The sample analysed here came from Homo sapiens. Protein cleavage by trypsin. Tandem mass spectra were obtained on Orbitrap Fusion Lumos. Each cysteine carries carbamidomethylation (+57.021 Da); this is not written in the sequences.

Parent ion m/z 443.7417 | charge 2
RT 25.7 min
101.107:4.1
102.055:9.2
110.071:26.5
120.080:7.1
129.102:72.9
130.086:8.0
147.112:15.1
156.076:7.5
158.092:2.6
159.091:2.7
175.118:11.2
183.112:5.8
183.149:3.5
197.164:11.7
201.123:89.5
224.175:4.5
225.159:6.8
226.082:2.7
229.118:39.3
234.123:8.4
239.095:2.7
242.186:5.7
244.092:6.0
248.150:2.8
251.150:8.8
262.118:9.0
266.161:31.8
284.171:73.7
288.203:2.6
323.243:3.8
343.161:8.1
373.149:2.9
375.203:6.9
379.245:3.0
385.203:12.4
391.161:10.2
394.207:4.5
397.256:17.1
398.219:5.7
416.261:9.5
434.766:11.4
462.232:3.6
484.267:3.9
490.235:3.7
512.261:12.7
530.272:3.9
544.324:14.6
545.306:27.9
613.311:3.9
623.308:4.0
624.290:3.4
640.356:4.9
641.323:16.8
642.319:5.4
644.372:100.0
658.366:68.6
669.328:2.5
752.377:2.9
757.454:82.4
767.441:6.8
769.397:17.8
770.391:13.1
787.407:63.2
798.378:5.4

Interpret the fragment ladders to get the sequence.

The neutral mass of the precursor (m/z 443.7417, 2+) is 885.469 Da.

y series, C-terminal end first, starting from the mass of water plus a proton (19.018):
y1 147.112: +128.094 = K
y2 284.171: +137.059 = H
y3 397.256: +113.085 = L/I
y4 544.324: +147.068 = F
y5 658.366: +114.042 = N
y6 787.407: +129.041 = E
Delta (MH+ - last y): 99.07 = V

b ladder as read from the N-terminus, with a proton (1.007) as the base:
b2 229.118: +228.111 = possibly D + L/I, or E + V, or M + P
b3 343.161: +114.043 = N

VENFIHK is the matched peptide, and its calculated mass is 885.471 Da. The masses do not tell L from I, so that choice is not read from the ladders.

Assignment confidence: 0.99
Ions assigned:
101.107 → imm K
102.055 → imm E
110.071 → imm H
120.080 → imm F
129.102 → y1-18
130.086 → y1-17
147.112 → y1
201.123 → a2
226.082 → internal EN-18
229.118 → b2
234.123 → internal NF-28
244.092 → internal EN
251.150 → internal IH
262.118 → internal NF
266.161 → y2-18
284.171 → y2
343.161 → b3
373.149 → internal ENF-18
375.203 → internal NFI
379.245 → y3-18
385.203 → y6-18^2
391.161 → internal ENF
394.207 → y6^2
397.256 → y3
398.219 → internal FIH
512.261 → internal NFIH
544.324 → y4
658.366 → y5
769.397 → y6-18
787.407 → y6